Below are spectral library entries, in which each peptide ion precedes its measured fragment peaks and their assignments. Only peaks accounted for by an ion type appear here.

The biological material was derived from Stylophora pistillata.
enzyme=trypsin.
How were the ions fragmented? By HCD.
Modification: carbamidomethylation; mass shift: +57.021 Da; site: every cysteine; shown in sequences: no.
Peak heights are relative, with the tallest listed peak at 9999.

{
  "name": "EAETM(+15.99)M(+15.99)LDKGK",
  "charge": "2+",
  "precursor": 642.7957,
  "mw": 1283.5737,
  "x": [129.103, 130.086, 147.113, 173.092, 183.076, 186.124, 187.108, 201.087, 204.134, 312.118, 332.230, 413.168, 446.233, 447.257, 478.233, 510.756, 533.750, 542.756, 546.271, 560.343, 578.276, 610.796, 633.788, 707.242, 707.371, 790.411, 854.410, 891.464, 955.456, 1020.500, 1084.504],
  "rel_int": [9999, 499, 1994, 3409, 3014, 569, 572, 2563, 3905, 783, 5054, 519, 807, 2086, 1866, 773, 797, 1599, 645, 842, 1599, 7999, 7538, 632, 1388, 2575, 1801, 3412, 2432, 1261, 621],
  "label": ["y1-H2O", "y1-NH3", "y1", "a2", "b2-H2O", "y2-H2O", "y2-NH3", "b2", "y2", "b3-H2O", "y3", "b4-H2O", "y8-CH4SO 2+", "y4", "y8 2+", "y9-CH4SO 2+", "y9-H2O 2+", "y9 2+", "y10-CH4SO 2+", "y5", "y10 2+", "prec-CH4SO 2+", "prec-H2O 2+", "b6-H2O", "y6", "y7-CH4SO", "y7", "y8-CH4SO", "y8", "y9-CH4SO", "y9"]
}
P(correct): 0.99

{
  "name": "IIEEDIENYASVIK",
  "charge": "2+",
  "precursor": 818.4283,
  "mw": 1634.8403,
  "x": [129.102, 130.086, 136.076, 147.113, 199.180, 215.139, 227.175, 231.097, 241.080, 243.133, 259.092, 260.197, 356.108, 356.218, 374.118, 446.297, 487.200, 517.334, 600.285, 680.404, 794.444, 923.484, 1036.566, 1151.594, 1263.598, 1280.636, 1391.663, 1409.676],
  "rel_int": [2228, 657, 1344, 1891, 9999, 994, 4680, 453, 651, 1466, 764, 1049, 1000, 1042, 973, 1546, 828, 1057, 970, 901, 1771, 3825, 1608, 2372, 430, 2178, 715, 4099],
  "label": ["y1-H2O", "y1-NH3", "Imm-Y", "y1", "a2", "internal IE-CO", "b2", "internal EE-CO", "internal EE-H2O", "internal IE", "internal EE", "y2", "internal EED-H2O", "b3", "internal EED", "y4", "internal IEED", "y5", "b5", "y6", "y7", "y8", "y9", "y10", "y11-NH3", "y11", "y12-H2O", "y12"]
}
P(correct): 0.99

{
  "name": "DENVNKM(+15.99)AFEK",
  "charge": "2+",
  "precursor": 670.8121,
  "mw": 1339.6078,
  "x": [120.081, 129.102, 130.087, 147.113, 186.124, 214.118, 217.082, 243.145, 244.093, 245.077, 258.145, 276.158, 359.119, 423.225, 430.192, 458.191, 461.219, 494.262, 548.775, 577.301, 581.301, 604.300, 613.301, 638.812, 641.300, 662.305, 705.395, 769.397, 819.439, 883.433, 918.394, 982.508, 1032.548, 1079.513, 1096.541, 1194.526],
  "rel_int": [1487, 5882, 2003, 3630, 1113, 334, 2818, 433, 325, 3520, 2138, 1438, 4243, 1205, 425, 1164, 368, 1260, 2486, 953, 957, 407, 1274, 9999, 1582, 1621, 385, 1165, 2639, 3456, 370, 1284, 767, 323, 974, 369],
  "label": ["Imm-F", "y1-H2O", "y1-NH3", "y1", "internal NV-CO", "internal NV", "a2", "internal NK", "internal EN", "b2", "y2-H2O", "y2", "b3", "y3", "a4", "b4", "internal NKM(+15.99)A", "y4", "y9 2+", "y5-CH4SO", "y10-CH4SO 2+", "y10-H2O 2+", "y10 2+", "prec-CH4SO 2+", "y5", "prec-NH3 2+", "y6-CH4SO", "y6", "y7-CH4SO", "y7", "b8", "y8", "y9-CH4SO", "y9-NH3", "y9", "b10"]
}
P(correct): 0.99

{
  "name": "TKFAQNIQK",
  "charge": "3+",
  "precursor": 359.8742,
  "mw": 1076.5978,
  "x": [120.081, 129.102, 130.087, 147.113, 230.150, 257.161, 258.144, 275.171, 377.220, 388.257, 448.257, 480.268, 502.299, 613.333],
  "rel_int": [6137, 9999, 2403, 4062, 972, 1103, 2403, 853, 773, 862, 609, 575, 1205, 669],
  "label": ["Imm-F", "y1-H2O", "y1-NH3", "y1", "b2", "y2-H2O", "y2-NH3", "y2", "b3", "y3", "b4", "y8-NH3 2+", "y4", "y5-NH3"]
}
P(correct): 0.99